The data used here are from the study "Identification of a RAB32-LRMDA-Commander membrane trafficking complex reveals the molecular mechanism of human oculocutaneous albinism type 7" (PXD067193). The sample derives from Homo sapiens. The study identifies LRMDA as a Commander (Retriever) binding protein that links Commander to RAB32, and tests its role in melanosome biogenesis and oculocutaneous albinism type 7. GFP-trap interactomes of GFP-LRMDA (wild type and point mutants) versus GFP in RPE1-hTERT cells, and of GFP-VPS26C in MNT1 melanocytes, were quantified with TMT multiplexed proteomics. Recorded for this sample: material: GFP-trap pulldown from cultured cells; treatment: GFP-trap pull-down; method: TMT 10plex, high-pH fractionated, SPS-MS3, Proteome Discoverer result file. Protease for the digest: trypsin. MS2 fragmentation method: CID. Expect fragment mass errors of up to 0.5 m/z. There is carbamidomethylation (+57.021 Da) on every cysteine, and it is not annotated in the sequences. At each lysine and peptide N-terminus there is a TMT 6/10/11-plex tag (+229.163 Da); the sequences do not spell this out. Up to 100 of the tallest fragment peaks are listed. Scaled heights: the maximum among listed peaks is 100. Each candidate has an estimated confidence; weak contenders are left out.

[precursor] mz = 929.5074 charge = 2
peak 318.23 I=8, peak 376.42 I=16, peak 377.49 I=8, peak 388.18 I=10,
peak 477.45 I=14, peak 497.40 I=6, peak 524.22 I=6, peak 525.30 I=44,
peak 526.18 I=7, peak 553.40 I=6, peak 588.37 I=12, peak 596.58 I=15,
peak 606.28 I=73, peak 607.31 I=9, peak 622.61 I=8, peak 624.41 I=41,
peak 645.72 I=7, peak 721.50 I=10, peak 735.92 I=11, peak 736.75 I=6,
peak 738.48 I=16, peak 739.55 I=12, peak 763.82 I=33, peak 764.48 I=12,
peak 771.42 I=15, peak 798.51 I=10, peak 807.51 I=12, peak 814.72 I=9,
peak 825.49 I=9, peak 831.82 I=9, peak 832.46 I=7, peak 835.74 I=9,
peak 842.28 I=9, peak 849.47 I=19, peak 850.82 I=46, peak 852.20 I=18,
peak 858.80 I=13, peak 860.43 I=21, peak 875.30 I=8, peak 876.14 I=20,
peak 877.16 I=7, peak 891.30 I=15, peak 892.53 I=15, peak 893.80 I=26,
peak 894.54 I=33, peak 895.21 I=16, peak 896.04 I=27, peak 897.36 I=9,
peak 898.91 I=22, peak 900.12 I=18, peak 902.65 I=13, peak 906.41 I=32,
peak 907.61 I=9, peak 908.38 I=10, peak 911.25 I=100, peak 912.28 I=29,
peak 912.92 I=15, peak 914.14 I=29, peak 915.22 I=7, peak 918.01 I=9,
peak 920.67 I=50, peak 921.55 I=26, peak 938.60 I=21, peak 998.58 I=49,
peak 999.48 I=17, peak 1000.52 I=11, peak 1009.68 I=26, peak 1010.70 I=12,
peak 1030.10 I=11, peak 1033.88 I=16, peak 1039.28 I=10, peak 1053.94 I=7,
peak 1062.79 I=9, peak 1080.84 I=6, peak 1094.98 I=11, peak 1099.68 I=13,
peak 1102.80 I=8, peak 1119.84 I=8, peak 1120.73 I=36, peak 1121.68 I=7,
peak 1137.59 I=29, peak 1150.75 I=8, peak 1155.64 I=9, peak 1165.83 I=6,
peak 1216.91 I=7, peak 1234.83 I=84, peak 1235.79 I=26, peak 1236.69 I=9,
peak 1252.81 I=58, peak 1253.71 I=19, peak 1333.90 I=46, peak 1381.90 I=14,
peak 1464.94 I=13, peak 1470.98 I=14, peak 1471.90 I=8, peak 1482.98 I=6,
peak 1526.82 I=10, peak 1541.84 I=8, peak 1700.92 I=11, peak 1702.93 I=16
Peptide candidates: {"SAHVNSLAQDETK": "near certain, 99%"}
Chemical formula: C73[13C]8H134N20[15N]2O27
Matched intensity: 45%
Bonds covered: 12 of 12
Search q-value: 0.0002
Protein: Golgin subfamily A member 4 (GOLGA4, Q13439)
Taxon: Homo sapiens
Marked peaks: y(1) (376.42) | y(2) (477.45) | y(3) (606.28) | y(5) (849.47) | y(7) (1033.88) | y(8) (1120.73) | y(9) (1234.83) | y(10) (1333.90) | y(11) (1470.98) | y(11)^2+ (735.92) | y(12) (1541.84) | y(12)^2+ (771.42) | b(2) (388.18) | b(3) (525.30) | b(4) (624.41) | b(5) (738.48) | b(6) (825.49) | b(7) (938.60) | b(8) (1009.68) | b(9) (1137.59) | b(10) (1252.81) | b(11) (1381.90) | b(12) (1482.98) | y(3)-18 (588.37) | y(5)-17 (832.46) | y(6)-18 (902.65) | y(8)-18 (1102.80) | y(9)-18 (1216.91) | b(6)-18 (807.51) | b(9)-18 (1119.84) | b(12)-18 (1464.94) | a(3) (497.40) | a(4) (596.58) | y(4) or b(5)-17 (721.50) | b(3) iso1 (526.18) | y(3) iso1 (607.31) | b(8) iso1 (1010.70) | y(8) iso1 (1121.68) | y(9) iso1 (1235.79) | b(10) iso1 (1253.71) | y(11) iso1 (1471.90)